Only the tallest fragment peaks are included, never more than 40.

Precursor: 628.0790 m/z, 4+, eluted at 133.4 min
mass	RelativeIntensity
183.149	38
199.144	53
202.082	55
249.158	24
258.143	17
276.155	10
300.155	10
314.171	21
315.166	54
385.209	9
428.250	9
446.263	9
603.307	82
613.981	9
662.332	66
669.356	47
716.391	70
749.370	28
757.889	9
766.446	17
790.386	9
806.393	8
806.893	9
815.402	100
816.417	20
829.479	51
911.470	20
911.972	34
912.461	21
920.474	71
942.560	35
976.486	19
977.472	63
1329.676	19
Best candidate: VVDALGNPIDGKGPLGNTQTDAVEK picked at isotope +1
Chance of being right: 90%
Not ruled out: none in contention
Elemental formula: C107H178N30O39
Monoisotopic mass: 2507.2867 Da
Bond coverage: 11 of 24
Residues the ladder does not order: L5-N7, P8-I9, G11-K12, G13-T18, T20-D21, A22-V23, E24-K25
Assignments:
815.402,y16++
920.474,y18++
662.332,y6
199.144,b2
669.356,b7
911.972,y18-NH3++
749.370,b8-NH3
314.171,b3
911.470,y18-H2O++
1329.676,y13
258.143,y2-H2O
276.155,y2
300.155,internal DAL
757.889,y15++
446.263,y4
806.893,y16-NH3++
428.250,y4-H2O
613.981,y18+++
790.386,y7
385.209,b4
806.393,y16-H2O++
Probable co-eluting peptide: SNILLIGPTGSGK/2 at m/z 628.86, with b2 202.082, b3 315.166, y7 603.307, y8 716.391, y9 829.479, y10 942.560

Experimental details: Sample origin: Pseudomonas putida KT2440. Experimental condition: strain: PaW85 (KT2440 isogenic); material: whole cells; genotype: truA deletion; medium: M9 glucose + casamino acids; time: mid-log phase. Proteolysis: trypsin. Acquisition was done on LTQ Orbitrap XL.